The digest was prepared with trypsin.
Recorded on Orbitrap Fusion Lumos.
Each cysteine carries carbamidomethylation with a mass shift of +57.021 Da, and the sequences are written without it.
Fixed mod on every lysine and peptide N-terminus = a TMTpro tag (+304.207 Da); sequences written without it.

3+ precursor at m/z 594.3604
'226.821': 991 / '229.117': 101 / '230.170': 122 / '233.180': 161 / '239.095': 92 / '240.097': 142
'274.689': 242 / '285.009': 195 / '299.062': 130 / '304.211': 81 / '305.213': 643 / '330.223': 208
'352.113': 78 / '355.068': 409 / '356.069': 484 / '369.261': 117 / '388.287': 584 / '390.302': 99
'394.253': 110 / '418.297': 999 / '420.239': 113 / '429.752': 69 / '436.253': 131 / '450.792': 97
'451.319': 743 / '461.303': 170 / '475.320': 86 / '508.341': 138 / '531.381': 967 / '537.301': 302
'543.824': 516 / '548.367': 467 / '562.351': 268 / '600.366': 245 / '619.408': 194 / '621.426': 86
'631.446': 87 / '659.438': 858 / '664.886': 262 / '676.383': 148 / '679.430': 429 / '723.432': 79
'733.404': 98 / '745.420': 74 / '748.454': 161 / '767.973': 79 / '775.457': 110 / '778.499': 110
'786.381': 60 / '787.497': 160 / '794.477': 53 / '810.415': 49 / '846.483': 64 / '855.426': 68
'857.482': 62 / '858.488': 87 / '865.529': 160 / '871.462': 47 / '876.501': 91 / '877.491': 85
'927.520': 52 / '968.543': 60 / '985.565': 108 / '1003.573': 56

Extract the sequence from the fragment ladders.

The 3+ precursor ion, m/z 594.3604, has neutral mass 1780.059 Da.

For the y series, read from the C-terminus and start from water plus a proton (19.018):
y 679.430: +660.412 = an unresolved gap
y 778.499: +99.069 = V
y 865.529: +87.030 = S
Subtracting the last y ion from MH+: 915.54 = an unresolved gap

b series, N-terminal residue first, counted from a proton (1.007):
b1 418.297: +417.290 = L/I with the terminal +304.21
b2 531.381: +113.084 = L/I
b3 659.438: +128.057 = Q
b4 787.497: +128.059 = Q
b6 1003.573: +216.076 = tentatively D + T, or E + S, order unknown

b 787.497 plus y 865.529 differs from the neutral mass plus two protons by 129.05 = E

Partial sequence: LLQQESV(660.412 Da). Mass does not tell L from I, so L stands for either.

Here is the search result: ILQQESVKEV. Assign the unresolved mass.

- K(tmtpro)EV: calculated 660.413, observed 660.412
The whole peptide comes to 1780.059 Da, against 1780.059 measured.

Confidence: 99%
Peak annotations: 229.117 y(2)-H2O, 305.213 tag ion, 390.302 a(1), 418.297 b(1), 531.381 b(2), 619.408 int. SVK, 631.446 a(3), 659.438 b(3), 679.430 y(3), 748.454 int. ESVK, 767.973 b(8)++, 778.499 y(4), 787.497 b(4), 865.529 y(5), 985.565 b(6)-H2O, 1003.573 b(6)